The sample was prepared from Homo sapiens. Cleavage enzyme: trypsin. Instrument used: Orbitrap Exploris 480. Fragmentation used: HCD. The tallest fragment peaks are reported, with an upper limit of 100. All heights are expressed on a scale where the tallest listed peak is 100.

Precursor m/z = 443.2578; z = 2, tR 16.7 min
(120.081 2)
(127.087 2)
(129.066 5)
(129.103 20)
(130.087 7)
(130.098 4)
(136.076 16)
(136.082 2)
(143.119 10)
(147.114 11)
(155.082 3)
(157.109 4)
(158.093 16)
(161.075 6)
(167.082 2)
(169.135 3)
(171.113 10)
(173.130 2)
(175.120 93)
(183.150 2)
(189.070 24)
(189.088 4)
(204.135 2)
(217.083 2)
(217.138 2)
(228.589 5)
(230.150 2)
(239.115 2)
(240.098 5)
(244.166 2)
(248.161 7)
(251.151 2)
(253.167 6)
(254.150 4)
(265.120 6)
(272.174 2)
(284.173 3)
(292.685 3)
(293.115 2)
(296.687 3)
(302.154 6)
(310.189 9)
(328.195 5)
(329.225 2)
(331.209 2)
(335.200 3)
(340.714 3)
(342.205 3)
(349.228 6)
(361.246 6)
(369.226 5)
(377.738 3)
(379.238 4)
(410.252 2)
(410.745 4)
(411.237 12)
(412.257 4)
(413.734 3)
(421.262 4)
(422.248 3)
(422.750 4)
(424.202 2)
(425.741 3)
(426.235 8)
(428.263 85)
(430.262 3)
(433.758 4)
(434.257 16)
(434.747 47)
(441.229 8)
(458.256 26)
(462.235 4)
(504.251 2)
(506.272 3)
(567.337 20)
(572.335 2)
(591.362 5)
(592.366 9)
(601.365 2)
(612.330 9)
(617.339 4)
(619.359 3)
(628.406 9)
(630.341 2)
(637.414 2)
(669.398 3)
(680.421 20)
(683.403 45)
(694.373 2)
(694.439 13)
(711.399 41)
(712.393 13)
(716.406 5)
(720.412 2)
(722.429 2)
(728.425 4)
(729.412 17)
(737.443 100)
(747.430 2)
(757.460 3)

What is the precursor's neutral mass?
The m/z less the proton mass (1.00728), all multiplied by 2, is 884.501 Da.

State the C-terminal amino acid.
R, that is, arginine.

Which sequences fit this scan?
MGLRPGVR [almost certain]

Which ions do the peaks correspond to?
| m/z | ion |
|---|---|
| 127.087 | int PG-CO |
| 143.119 | int GL-CO |
| 155.082 | int PG |
| 157.109 | y1-H2O+ |
| 158.093 | y1-NH3+ |
| 161.075 | a2+ |
| 171.113 | int GL |
| 175.120 | y1+ |
| 189.070 | b2+ |
| 254.150 | int PGV |
| 284.173 | y5-NH3++ |
| 292.685 | y5++ |
| 302.154 | b3+ |
| 331.209 | y3+ |
| 340.714 | y6-NH3++ |
| 349.228 | y6++ |
| 369.226 | y7-NH3++ |
| 377.738 | y7++ |
| 410.252 | y4-H2O+ |
| 411.237 | y4-NH3+ |
| 428.263 | y4+ |
| 430.262 | a4+ |
| 434.257 | p-H2O++ |
| 434.747 | p-NH3++ |
| 441.229 | b4-NH3+ |
| 458.256 | b4+ |
| 567.337 | y5-NH3+ |
| 612.330 | b6+ |
| 680.421 | y6-NH3+ |
| 683.403 | a7+ |
| 694.373 | b7-NH3+ |
| 711.399 | b7+ |
| 737.443 | y7-NH3+ |

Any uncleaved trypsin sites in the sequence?
It has none.